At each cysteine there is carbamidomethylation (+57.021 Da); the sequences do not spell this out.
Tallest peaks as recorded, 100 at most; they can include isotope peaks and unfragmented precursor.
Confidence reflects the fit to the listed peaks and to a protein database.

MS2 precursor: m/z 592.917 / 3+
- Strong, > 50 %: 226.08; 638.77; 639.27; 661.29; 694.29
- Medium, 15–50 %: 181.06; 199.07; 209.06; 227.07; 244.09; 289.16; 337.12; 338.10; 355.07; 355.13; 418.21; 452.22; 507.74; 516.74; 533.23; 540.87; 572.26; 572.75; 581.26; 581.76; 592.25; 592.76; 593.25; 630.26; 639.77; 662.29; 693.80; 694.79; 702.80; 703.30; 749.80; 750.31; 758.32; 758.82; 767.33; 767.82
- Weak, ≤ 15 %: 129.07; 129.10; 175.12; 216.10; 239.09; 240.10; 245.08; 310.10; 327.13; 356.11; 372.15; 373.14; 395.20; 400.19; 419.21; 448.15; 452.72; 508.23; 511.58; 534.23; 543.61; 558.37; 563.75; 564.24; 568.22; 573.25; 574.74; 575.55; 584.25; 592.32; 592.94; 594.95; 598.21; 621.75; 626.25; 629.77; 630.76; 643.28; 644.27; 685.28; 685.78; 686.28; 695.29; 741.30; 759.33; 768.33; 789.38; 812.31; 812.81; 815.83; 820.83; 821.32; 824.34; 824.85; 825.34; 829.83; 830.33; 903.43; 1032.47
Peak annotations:
mz,ion
175.12,y1
289.16,y2
418.21,y3
533.23,y4
661.29,y5
789.38,y6
395.20,y6++
903.43,y7
452.22,y7++
1032.47,y8
516.74,y8++
581.26,y9++
638.77,y10++
702.80,y11++
767.33,y12++
824.34,y13++
244.09,b2
373.14,b3
400.19,y3-H2O
643.28,y5-H2O
644.27,y5-NH3
507.74,y8-H2O++
572.26,y9-H2O++
629.77,y10-H2O++
630.26,y10-NH3++
693.80,y11-H2O++
694.29,y11-NH3++
758.32,y12-H2O++
758.82,y12-NH3++
815.83,y13-NH3++
226.08,b2-H2O
227.07,b2-NH3
355.13,b3-H2O
356.11,b3-NH3
598.21,b5-H2O
216.10,a2
245.08,internal DE
372.15,internal NEQ
419.21,y3 isotope
452.72,y7++ isotope
534.23,y4 isotope
572.75,y9-H2O++ isotope
573.25,y9-H2O++ 2nd isotope
581.76,y9++ isotope
630.76,y10-NH3++ isotope
639.27,y10++ isotope
639.77,y10++ 2nd isotope
662.29,y5 isotope
694.79,y11-NH3++ isotope
695.29,y11-NH3++ 2nd isotope
703.30,y11++ isotope
759.33,y12-NH3++ isotope
767.82,y12++ isotope
768.33,y12++ 2nd isotope
824.85,y13++ isotope
825.34,y13++ 2nd isotope
Candidates:
#1 ENEQDEENKQDENR, 0.99
Mods: none
Molecular formula: C67H105N23O34
Theoretical neutral mass: 1775.7194 Da
Matched intensity: 71%
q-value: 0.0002
Organism: Saccharomyces cerevisiae
Observed mass: 1775.729 Da

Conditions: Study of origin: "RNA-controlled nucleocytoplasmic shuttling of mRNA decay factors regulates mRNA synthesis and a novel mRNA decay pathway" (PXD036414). The sample under study is from Saccharomyces cerevisiae. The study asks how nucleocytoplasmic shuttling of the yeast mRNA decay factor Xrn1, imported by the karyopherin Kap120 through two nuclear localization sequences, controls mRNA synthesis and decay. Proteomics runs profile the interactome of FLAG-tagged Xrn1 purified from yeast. FLAG-tagged Xrn1 interactome affinity purified from yeast, separated by SDS-PAGE, in-gel trypsin digestion, LC-MS/MS on Q Exactive. Sample conditions: treatment: anti-FLAG pull-down (bait Xrn1-FLAG); extract: SDS-PAGE in-gel tryptic digest. Proteins were cut into peptides with trypsin. Run on Q Exactive, fragmented with HCD.